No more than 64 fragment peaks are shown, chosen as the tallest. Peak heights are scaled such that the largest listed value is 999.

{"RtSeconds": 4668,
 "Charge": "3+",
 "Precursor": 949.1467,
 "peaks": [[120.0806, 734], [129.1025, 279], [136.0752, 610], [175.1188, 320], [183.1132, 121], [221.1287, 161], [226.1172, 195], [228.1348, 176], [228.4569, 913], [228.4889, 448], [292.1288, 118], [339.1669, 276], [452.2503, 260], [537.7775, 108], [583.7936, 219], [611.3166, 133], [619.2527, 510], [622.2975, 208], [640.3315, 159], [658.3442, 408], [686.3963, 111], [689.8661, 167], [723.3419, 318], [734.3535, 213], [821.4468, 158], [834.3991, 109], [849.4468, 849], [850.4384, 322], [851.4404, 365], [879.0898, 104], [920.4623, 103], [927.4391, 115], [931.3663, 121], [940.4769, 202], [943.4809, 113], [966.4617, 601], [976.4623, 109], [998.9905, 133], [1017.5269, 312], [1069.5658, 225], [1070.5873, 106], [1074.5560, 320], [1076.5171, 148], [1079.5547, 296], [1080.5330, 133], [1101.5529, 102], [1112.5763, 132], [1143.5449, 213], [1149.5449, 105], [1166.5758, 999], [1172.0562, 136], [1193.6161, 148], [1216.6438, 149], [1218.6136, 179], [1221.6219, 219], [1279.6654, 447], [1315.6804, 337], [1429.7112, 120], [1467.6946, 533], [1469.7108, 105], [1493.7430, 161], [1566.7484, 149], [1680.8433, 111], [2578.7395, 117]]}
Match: VRTDITYPAGFMDVISIDKTGENFR
Match confidence: 99%
Runners-up: -
Mods: none | Formula: C126H197N33O40S | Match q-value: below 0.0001 | Protein match: Small ribosomal subunit protein eS4, X isoform (RPS4X, P62701) | Position in protein: 76-100 | Taxon: Homo sapiens
Peaks accounted for: b2-NH3++ = 120.0806, Y immonium = 136.0752, y1+ = 175.1188, int(PAG) = 226.1172, b10++ = 537.7775, y10++ = 583.7936, b11++ = 611.3166, int(PAGFMD) = 619.2527, y5+ = 622.2975, y11++ = 640.3315, b6+ = 686.3963, y12++ = 689.8661, y6+ = 723.3419, b13++ = 734.3535, a7+ = 821.4468, y7-NH3+ = 834.3991, b7+ = 849.4468, y7+ = 851.4404, b17++ = 940.4769, parent-NH3+++ = 943.4809, y8+ = 966.4617, y18++ = 998.9905, b9+ = 1017.5269, b10+ = 1074.5560, y9+ = 1079.5547, y19++ = 1080.5330, b20++ = 1112.5763, y10-NH3+ = 1149.5449, y10+ = 1166.5758, b11+ = 1221.6219, y11+ = 1279.6654, b13+ = 1467.6946, y13+ = 1493.7430, b14+ = 1566.7484

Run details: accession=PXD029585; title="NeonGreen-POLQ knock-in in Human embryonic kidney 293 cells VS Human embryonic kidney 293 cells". Derived from Homo sapiens. Conditions of this sample: strain: HEK-293T; material: nuclear extract; extract: mNeonGreen-Trap immunoprecipitation. The peptides come from proteins digested with trypsin. The peptide ions were fragmented by HCD; the mass spectrometer was Orbitrap Exploris 480.